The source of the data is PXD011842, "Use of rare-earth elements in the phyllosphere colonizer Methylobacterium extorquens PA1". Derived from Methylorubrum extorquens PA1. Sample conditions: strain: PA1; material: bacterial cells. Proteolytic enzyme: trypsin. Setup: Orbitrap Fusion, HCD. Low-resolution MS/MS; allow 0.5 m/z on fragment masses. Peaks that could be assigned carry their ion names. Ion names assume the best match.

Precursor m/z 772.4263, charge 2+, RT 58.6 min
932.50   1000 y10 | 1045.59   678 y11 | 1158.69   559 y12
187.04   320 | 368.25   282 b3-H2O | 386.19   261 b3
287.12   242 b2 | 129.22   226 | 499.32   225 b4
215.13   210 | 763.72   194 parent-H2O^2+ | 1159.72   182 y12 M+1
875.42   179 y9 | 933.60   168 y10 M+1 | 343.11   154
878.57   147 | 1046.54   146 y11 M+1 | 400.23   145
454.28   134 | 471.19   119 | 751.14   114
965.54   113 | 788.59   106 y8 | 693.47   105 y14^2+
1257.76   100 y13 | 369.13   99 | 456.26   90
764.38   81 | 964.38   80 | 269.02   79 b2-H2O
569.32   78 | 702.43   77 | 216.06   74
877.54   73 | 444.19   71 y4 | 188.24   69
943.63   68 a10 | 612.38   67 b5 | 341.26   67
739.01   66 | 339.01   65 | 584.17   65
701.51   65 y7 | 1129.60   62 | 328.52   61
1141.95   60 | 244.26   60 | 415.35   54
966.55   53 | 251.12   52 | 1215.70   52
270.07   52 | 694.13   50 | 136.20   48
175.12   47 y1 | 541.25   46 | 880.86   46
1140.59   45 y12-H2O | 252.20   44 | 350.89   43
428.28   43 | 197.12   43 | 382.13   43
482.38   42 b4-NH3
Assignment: [+43.0058]-DKVIIGSSGAELGVR
P(correct): 85%
Mods: carbamylation on the N-terminus; Formula: C65H114N20O23; Bond coverage: 10 of 14; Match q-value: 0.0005; Order not fixed by the main ion series: G9-E11, L12-V14